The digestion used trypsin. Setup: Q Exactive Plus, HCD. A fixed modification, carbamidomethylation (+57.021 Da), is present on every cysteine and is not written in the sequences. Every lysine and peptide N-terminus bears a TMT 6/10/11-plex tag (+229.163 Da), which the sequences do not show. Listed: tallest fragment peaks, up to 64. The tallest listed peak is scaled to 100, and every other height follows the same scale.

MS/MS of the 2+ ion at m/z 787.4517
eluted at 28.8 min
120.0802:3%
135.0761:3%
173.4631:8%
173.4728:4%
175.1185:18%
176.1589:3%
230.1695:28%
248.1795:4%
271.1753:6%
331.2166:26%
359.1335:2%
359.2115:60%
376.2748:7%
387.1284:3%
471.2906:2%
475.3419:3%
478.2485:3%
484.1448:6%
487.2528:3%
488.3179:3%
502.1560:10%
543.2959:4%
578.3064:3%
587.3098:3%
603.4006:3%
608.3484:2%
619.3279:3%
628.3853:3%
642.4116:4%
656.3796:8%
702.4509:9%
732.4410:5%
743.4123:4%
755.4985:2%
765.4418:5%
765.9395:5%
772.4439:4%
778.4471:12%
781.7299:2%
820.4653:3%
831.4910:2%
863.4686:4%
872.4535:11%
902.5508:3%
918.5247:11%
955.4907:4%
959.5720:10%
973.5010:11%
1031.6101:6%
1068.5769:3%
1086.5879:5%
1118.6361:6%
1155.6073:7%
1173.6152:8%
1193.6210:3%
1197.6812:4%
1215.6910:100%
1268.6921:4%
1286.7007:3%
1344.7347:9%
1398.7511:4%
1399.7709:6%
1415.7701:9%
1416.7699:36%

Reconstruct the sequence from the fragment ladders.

The 2+ precursor ion, m/z 787.4517, has neutral mass 1572.889 Da.

Beginning at water plus a proton (19.018), read the y ions from the C-terminus:
y1 175.1185: +156.1007 = R
y ion 488.3179: +313.1994 = an unassigned stretch
y ion 702.4509: +214.1330 = a mass that would fit L/I + T
y ion 831.4910: +129.0401 = E
y ion 918.5247: +87.0337 = S
y ion 1031.6101: +113.0854 = L/I
y ion 1118.6361: +87.0260 = S
y ion 1215.6910: +97.0549 = P
Interval from the last y ion to the full peptide (MH+): 358.21 = E with the terminal +229.16

With a proton (1.007) as the starting point, the b ladder from the N-terminus reads:
b1 359.2115: +358.2042 = E with the terminal +229.16
b3 543.2959: +184.0844 = a mass that would fit P + S
b4 656.3796: +113.0837 = L/I
b5 743.4123: +87.0327 = S
b6 872.4535: +129.0412 = E
b7 973.5010: +101.0475 = T
b8 1086.5879: +113.0869 = L/I
b9 1173.6152: +87.0273 = S
b10 1286.7007: +113.0855 = L/I
From the last b ion to the whole peptide (MH+ - H2O): 269.18 = a mass that would fit L/I + R

Across the two ladders, b 1286.7007 to the complement of y 175.1185: 113.08 = L/I

The match is the peptide EPSISETISILR. Its calculated mass is 1572.893 Da. The mass differences alone cannot distinguish L from I.

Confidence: firm
Fragment ions:
175.1185 y1
230.1695 cleaved tag
271.1753 y2-NH3
331.2166 a1
359.2115 b1
471.2906 y4-NH3
488.3179 y4
543.2959 b3
608.3484 y11++
628.3853 a4
656.3796 b4
702.4509 y6
743.4123 b5
778.4471 prec-H2O++
831.4910 y7
872.4535 b6
918.5247 y8
955.4907 b7-H2O
973.5010 b7
1031.6101 y9
1068.5769 b8-H2O
1086.5879 b8
1118.6361 y10
1155.6073 b9-H2O
1173.6152 b9
1197.6812 y11-H2O
1215.6910 y11
1268.6921 b10-H2O
1286.7007 b10